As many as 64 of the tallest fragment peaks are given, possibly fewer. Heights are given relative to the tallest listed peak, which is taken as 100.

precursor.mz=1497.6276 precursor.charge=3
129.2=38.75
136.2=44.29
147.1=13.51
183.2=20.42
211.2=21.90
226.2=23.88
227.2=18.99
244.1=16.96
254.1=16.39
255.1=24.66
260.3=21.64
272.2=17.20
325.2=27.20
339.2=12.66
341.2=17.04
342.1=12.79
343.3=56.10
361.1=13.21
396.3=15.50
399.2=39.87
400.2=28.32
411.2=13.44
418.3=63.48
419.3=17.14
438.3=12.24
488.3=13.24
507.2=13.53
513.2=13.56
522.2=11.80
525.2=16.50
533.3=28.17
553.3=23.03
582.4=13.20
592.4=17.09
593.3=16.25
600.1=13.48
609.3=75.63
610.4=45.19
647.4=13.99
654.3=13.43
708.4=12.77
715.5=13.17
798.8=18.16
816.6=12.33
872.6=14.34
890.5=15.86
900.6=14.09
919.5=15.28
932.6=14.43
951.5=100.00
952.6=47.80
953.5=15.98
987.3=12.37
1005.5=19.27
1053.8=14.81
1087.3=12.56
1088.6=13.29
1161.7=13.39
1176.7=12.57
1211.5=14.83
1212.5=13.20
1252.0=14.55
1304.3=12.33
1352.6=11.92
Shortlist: no peptide assigned
Observed mass: 4489.861 Da

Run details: Organism: Mus musculus. MS instrument: Orbitrap Fusion Lumos. Fragment masses are of low resolution, good to about 0.5 m/z.